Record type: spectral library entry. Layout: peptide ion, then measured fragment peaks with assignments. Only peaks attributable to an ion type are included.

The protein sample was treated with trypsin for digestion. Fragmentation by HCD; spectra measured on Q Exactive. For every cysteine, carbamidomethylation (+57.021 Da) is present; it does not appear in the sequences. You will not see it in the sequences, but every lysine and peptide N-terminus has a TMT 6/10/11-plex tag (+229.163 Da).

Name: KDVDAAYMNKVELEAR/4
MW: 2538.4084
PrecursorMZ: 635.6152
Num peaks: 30
104.0544 7 immonium M
112.0884 8 immonium R-NH3
136.0773 25 immonium Y
158.0942 14 y1-NH3
175.1208 48 y1
229.1320 12 y2-NH3
230.1726 97 intact tag
246.1587 76 y2
351.7347 93 b2²⁺
458.7836 100 b4²⁺
472.3142 7 internal-NK
488.2879 14 y4
494.3014 29 b5²⁺
529.8211 52 b6²⁺
608.6859 16 b10³⁺
611.3520 23 b7²⁺
617.3309 12 y5
641.7084 13 b11³⁺
659.8765 6 y9²⁺
660.3745 7 y9²⁺+i
676.8721 8 b8²⁺
684.7238 24 b12³⁺
716.3992 12 y6
733.8997 7 b9²⁺
765.4316 11 b14³⁺
812.4479 28 y12²⁺
916.5557 13 b4
919.4957 11 y14²⁺
987.5962 9 b5
1058.6273 8 b6
Confidence in the match: very strong

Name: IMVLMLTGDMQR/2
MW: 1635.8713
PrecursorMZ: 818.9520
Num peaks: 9
175.1208 56 y1
230.1729 100 intact tag
315.2622 44 a1
343.2572 52 b1
434.2209 51 y3
474.2979 45 b2
573.3699 36 b3
686.4547 44 b4
1294.6449 29 y11
Confidence in the match: very strong

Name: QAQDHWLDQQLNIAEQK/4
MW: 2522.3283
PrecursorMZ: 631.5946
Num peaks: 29
101.0725 26 immonium Q
102.0565 12 immonium E
110.0728 85 immonium H
159.0934 32 immonium W
230.1726 100 intact tag
240.1001 15 internal-EQ-H2O
244.0955 14 internal-QD
258.1113 11 internal-EQ
358.2329 11 b1
376.2796 100 y1
405.2127 41 b5²⁺
429.2717 9 b2
484.2567 15 internal-QQLN
487.3145 15 y2-NH3
498.2534 54 b6²⁺
504.3397 38 y2
554.7962 48 b7²⁺
612.3100 81 b8²⁺
615.3734 12 y3-H2O
627.3405 44 precursor-NH3⁴⁺
633.3837 44 y3
672.3568 36 b4
676.3400 55 b9²⁺
704.4216 47 y4
731.8576 12 b10-NH3²⁺
740.3688 43 b10²⁺
796.9119 10 b11²⁺
809.4186 35 b5
853.9351 9 b12²⁺
Confidence in the match: very strong

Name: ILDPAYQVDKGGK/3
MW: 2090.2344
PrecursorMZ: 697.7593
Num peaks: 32
101.0725 4 immonium Q
136.0771 11 immonium Y
169.0990 8 internal-PA
230.1725 100 intact tag
235.1102 4 internal-AY
292.1323 5 internal-YQ
315.2626 23 a1
343.2579 33 b1
376.2792 10 y1
424.2963 42 y4²⁺
433.3002 5 y2
456.3430 18 b2
460.2245 4 internal-PAYQ
481.8102 4 y5²⁺
490.3235 16 y3
531.3446 5 y6²⁺
571.3710 87 b3
595.3763 3 y7²⁺
676.9089 7 y8²⁺
739.4622 12 b5
760.9527 59 y10²⁺
818.4674 5 y11²⁺
847.5836 8 y4
874.5290 3 a6
875.0096 7 y12²⁺
902.5242 4 b6
962.6108 6 y5
1030.5862 4 b7
1031.5820 4 b7+i
1061.6808 4 y6
1189.7386 3 y7
1244.6904 5 b9
Confidence in the match: very strong

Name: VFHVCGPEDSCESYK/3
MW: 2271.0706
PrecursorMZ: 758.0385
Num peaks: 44
110.0728 53 immonium H
133.0445 15 immonium C(cam)
136.0773 5 immonium Y
155.0830 14 internal-GP
199.1102 9 internal-PE-CO
227.1049 14 internal-PE
230.1726 62 intact tag
248.0724 4 internal-SC
284.1266 8 internal-GPE
285.1367 5 internal-FH
301.2469 17 a1
307.1899 64 b3²⁺
315.1151 5 internal-CGP
329.2420 33 b1
342.1331 16 internal-PED
356.7245 13 b4²⁺
376.2795 54 y1
377.1162 4 internal-SCE
384.2055 4 internal-FHV
399.1548 7 internal-GPED
429.1666 4 internal-PEDS
436.7403 17 b5²⁺
444.1585 4 internal-CGPE
448.3173 8 a2
465.2513 15 b6²⁺
476.3118 82 b2
539.3446 37 y2
578.2985 8 b8²⁺
585.3772 32 a3
613.3719 100 b3
626.3773 55 y3
635.8145 16 b9²⁺
670.3251 7 b10-H2O²⁺
679.3292 5 b10²⁺
684.4478 10 a4
712.4413 39 b4
737.4086 13 y4-H2O
755.4214 33 y4
844.4752 7 a5
872.4734 16 b5
915.4532 20 y5
929.4976 12 b6
1002.4858 26 y6
1117.5134 15 y7
Confidence in the match: very strong